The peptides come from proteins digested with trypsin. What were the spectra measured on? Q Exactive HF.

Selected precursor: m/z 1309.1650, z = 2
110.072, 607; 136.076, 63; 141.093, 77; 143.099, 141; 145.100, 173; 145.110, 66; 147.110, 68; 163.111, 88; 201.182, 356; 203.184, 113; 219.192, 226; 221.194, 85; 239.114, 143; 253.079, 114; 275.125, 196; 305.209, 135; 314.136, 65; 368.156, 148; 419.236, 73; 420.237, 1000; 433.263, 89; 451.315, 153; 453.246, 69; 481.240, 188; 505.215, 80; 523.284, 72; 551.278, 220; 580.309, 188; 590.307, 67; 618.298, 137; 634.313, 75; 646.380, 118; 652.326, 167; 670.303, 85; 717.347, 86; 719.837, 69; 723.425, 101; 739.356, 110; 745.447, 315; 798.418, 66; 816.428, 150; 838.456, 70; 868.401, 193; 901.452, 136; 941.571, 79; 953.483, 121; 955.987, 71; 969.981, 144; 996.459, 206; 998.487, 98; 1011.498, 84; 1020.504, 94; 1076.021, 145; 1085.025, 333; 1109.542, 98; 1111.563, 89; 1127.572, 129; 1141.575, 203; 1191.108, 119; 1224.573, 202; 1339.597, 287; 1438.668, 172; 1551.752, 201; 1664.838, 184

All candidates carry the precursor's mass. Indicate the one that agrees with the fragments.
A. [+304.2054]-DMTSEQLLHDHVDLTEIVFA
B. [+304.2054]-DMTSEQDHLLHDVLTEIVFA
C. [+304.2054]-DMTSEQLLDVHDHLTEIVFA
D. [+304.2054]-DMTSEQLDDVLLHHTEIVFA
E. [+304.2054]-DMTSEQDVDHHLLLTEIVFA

Choice D, [+304.2054]-DMTSEQLDDVLLHHTEIVFA. Compare the matched b and y ions: 12 for A, 11 for B, 12 for C, 20 for D and 11 for E.

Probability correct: 99%
What each peak is:
110.07: imm. H
239.11: internal HT
275.13: internal HH
368.16: internal HTE
420.24: b1
481.24: internal HTEI
505.22: internal HHTE
523.28: a2
551.28: b2
634.31: b3-H2O
652.33: b3
739.36: b4
798.42: y7-H2O
816.43: y7
868.40: b5
901.45: b13²⁺
953.48: y8
969.98: b14²⁺
996.46: b6
1011.50: b15-H2O²⁺
1020.50: b15²⁺
1076.02: b16-H2O²⁺
1085.03: b16²⁺
1109.54: b7
1141.58: b17²⁺
1191.11: b18²⁺
1224.57: b8
1339.60: b9
1438.67: b10
1551.75: b11
1664.84: b12